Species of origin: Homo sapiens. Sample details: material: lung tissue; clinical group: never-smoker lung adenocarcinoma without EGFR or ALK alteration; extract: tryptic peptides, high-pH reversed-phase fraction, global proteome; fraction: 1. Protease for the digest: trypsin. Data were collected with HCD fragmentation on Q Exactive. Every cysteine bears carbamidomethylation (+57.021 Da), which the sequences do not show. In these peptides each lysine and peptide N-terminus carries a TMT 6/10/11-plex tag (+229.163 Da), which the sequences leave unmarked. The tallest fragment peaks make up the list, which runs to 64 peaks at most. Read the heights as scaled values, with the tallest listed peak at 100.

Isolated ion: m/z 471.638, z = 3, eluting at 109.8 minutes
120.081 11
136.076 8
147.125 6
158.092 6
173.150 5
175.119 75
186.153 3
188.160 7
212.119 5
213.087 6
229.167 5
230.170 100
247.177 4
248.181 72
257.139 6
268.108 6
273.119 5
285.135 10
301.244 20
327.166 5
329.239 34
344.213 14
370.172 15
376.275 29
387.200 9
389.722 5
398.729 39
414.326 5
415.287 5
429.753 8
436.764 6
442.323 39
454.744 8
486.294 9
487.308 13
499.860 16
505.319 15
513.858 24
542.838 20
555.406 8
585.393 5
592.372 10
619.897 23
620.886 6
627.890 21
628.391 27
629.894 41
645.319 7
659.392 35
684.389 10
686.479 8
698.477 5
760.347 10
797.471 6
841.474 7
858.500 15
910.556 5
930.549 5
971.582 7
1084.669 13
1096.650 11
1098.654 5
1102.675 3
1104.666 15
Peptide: VLIGGKPDR
Confidence: very strong, 98%
Runners-up: none close
Calculated monoisotopic mass: 1411.8917 Da
Explained intensity: 45%
Backbone bonds with an ion: 5 of 8
From protein: Heterogeneous nuclear ribonucleoprotein K (HNRNPK, P61978)
Protein positions: 193-201
Observed mass: 1411.892 Da
Order not fixed by the main ion series: G4-K6, P7-D8
Fragment assignments: 230.170 intact tag; 175.119 y1; 442.323 b2; 329.239 b1; 513.858 b6(2+); 619.897 b8(2+); 542.838 y8(2+); 301.244 a1; 858.500 y6; 370.172 y3-NH3; 1084.669 y8; 387.200 y3; 486.294 y7(2+); 429.753 y6(2+); 555.406 b3; 971.582 y7; 841.474 y6-NH3; 158.092 y1-NH3; 273.119 y2-NH3; 414.326 a2; 585.393 int IGGK